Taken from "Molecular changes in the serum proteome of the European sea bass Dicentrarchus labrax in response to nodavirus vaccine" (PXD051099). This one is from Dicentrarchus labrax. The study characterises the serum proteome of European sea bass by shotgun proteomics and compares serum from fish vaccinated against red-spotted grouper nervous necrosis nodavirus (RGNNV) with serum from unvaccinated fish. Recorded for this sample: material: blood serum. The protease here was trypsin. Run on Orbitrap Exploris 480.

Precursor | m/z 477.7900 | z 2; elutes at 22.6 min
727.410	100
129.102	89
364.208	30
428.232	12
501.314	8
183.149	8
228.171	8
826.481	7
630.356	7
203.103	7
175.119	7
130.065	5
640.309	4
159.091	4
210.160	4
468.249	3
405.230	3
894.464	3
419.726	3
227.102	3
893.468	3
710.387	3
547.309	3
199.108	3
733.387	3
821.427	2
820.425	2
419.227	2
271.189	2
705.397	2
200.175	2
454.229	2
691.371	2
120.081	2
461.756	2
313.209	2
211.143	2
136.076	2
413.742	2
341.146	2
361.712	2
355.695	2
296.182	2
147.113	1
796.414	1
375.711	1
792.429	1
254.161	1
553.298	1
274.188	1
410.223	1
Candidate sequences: {"KVPENLVR": 0.99}
Modifications: none
Chemical formula: C42H75N13O12
Calculated mass: 953.5658 Da
Matched intensity: 52%
Bonds covered: 6 of 7
Taxon: Dicentrarchus labrax
Residues the ladder does not order: N5-L6
Fragment ions:
* 175.119 = y1
* 199.108 = PE-CO internal
* 200.175 = a2
* 210.160 = b2-H2O
* 211.143 = b2-NH3
* 227.102 = PE internal
* 228.171 = b2
* 274.188 = y2
* 341.146 = PEN internal
* 355.695 = y6-NH3++
* 364.208 = y6++
* 405.230 = y7-NH3++
* 413.742 = y7++
* 454.229 = PENL internal
* 501.314 = y4
* 553.298 = PENLV internal
* 630.356 = y5
* 710.387 = y6-NH3
* 727.410 = y6
* 826.481 = y7